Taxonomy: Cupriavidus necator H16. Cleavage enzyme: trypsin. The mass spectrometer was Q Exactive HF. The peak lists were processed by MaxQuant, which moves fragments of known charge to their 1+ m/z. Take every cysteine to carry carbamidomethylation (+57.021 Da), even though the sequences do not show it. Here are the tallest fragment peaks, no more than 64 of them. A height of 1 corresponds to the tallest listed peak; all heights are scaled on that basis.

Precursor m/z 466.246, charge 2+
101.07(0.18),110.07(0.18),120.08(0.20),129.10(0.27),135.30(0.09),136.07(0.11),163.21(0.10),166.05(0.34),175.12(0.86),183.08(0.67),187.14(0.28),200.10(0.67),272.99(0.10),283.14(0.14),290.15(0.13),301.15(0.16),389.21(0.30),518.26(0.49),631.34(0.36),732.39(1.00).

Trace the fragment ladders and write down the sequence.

Taking the precursor at m/z 466.246 with its charge of 2+, we get a neutral mass of 930.477 Da.

y series | from C-terminus | start H2O + H+ (19.018):
y1 175.12: +156.10 = R
y2 290.15: +115.03 = D
y3 389.21: +99.06 = V
y4 518.26: +129.05 = E
y5 631.34: +113.08 = L/I
y6 732.39: +101.05 = T
Subtract the last y ion from the whole peptide (MH+): 199.09 = a gap that fits A + Q (order open)

b series, reading in from the N-terminus, initial value a proton (1.007):
b2 200.10: +199.09 = a gap that fits A + Q (order open)
b3 301.15: +101.05 = T

Partial sequence: [199.09 Da]TLEVDR. L = Leu or Ile.

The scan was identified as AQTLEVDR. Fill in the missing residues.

AQ weighs 199.096, for the gap of 199.09.
The whole peptide comes to 930.477 Da, against 930.477 measured.

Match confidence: 0.99
Fragment assignments: 101.07: immonium Q; 175.12: y1; 183.08: b2-NH3; 200.10: b2; 283.14: b3-H2O; 290.15: y2; 301.15: b3; 389.21: y3; 518.26: y4; 631.34: y5; 732.39: y6